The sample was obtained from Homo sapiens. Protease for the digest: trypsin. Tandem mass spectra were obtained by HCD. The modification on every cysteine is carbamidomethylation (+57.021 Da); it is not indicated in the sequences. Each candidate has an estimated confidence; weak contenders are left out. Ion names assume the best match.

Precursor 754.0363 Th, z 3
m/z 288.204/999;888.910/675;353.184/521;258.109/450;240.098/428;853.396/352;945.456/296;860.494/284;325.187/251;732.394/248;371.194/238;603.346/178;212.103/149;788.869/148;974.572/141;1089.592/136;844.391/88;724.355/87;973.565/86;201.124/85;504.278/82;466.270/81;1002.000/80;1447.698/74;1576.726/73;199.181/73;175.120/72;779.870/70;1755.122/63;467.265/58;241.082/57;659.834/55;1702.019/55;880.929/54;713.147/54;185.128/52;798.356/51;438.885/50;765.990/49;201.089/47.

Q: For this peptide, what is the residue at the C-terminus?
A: R (arginine).

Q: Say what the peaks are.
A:
288.20,y(2)
888.91,y(15)++
353.18,b(3)-H2O
258.11,b(2)
240.10,b(2)-H2O
853.40,y(14)++
945.46,y(16)++
860.49,y(7)
732.39,y(6)
371.19,b(3)
603.35,y(5)
788.87,y(13)++
844.39,y(14)-H2O++
724.36,y(12)++
973.57,y(8)
201.12,VT internal
504.28,y(4)
466.27,b(4)-H2O
1002.00,y(17)++
1447.70,y(12)
1576.73,y(13)
175.12,y(1)
779.87,y(13)-H2O++
241.08,b(2)-NH3
659.83,y(11)++
185.13,LA internal
201.09,AE internal

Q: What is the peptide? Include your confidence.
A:
1) EQLLAEEEDDDLKEVTDLR (prob. 99%)

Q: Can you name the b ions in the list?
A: b2 and b3.

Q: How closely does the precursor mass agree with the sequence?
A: Using the theoretical m/z of 754.0324, one obtains an error of +5.2 ppm.